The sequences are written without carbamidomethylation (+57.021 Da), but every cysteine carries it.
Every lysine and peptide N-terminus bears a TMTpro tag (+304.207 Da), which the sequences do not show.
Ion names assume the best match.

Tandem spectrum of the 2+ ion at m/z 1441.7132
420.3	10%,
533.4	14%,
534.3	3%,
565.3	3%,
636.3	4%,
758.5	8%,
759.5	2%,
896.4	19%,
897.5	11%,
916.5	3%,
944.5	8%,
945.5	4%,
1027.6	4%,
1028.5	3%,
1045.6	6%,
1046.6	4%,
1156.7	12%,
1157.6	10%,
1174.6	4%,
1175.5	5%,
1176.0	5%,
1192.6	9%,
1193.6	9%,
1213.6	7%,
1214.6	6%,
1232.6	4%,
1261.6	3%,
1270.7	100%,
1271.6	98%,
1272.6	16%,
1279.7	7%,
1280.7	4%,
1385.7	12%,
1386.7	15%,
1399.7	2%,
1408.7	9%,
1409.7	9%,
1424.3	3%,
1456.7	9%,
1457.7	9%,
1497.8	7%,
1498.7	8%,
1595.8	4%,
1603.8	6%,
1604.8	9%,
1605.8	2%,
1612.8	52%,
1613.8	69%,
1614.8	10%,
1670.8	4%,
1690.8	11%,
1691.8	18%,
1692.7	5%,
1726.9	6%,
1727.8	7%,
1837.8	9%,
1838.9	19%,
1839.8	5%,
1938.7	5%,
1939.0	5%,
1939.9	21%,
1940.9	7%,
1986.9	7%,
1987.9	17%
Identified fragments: 565.3 y4+ | 636.3 y5+ +A | 896.4 y7+ +PY | 1156.7 y9+ +PY | 1213.6 y10+ +G | 1270.7 y11+ +G | 1385.7 y12+ +D | 1456.7 y13+ +A | 1603.8 y14+ +F | 1690.8 y15+ +S | 1837.8 y16+ +F | 1939.0 y17+ +T | 420.3 b1+ +D | 533.4 b2+ +L | 758.5 b4+ +PQ | 944.5 b5+ +W | 1045.6 b6+ +T | 1192.6 b7+ +F | 1279.7 b8+ +S | 1497.8 b10+ +FA | 1612.8 b11+ +D | 1726.9 b13+ +GG | 1986.9 b15+ +PY | 1027.6 b6-H2O+ | 1174.6 b7-H2O+ | 1261.6 b8-H2O+ | 1408.7 b9-H2O+ | 1409.7 b9-NH3+ | 1595.8 b11-NH3+ | 916.5 a5+ | 534.3 b2+ isotope | 759.5 b4+ isotope | 897.5 y7+ isotope | 945.5 b5+ isotope | 1046.6 b6+ isotope | 1157.6 y9+ isotope | 1214.6 y10+ isotope | 1271.6 y11+ isotope | 1280.7 b8+ isotope | 1457.7 y13+ isotope | 1727.8 b13+ isotope
Peptide call: DLPQWTFSFADGGPYPYAYQVR
Probability: 99%
Calculated mass: 2881.4036 Da
Precursor error: +2.9 ppm
Share of listed intensity explained: 67%
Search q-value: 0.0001
Protein: FAD-binding protein (KY5_6674, A0A291QJE3)
Residues: 85-106
Protein's organism: Streptomyces formicae
Stretches of unproven order: P3-Q4, P14-Y15, P16-Y17, Y19-R22

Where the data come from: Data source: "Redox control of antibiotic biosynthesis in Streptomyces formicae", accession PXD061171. Sample: Streptomyces formicae. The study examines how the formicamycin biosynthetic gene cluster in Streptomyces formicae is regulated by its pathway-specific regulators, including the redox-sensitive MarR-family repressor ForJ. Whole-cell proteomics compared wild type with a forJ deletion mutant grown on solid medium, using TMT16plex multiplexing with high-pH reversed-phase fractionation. Experimental condition: material: whole-cell biomass; medium: SFM agar; time: 5 days growth. Digested with trypsin. Instrument and fragmentation method: Orbitrap Eclipse, CID. Fragment tolerance: 0.5 m/z.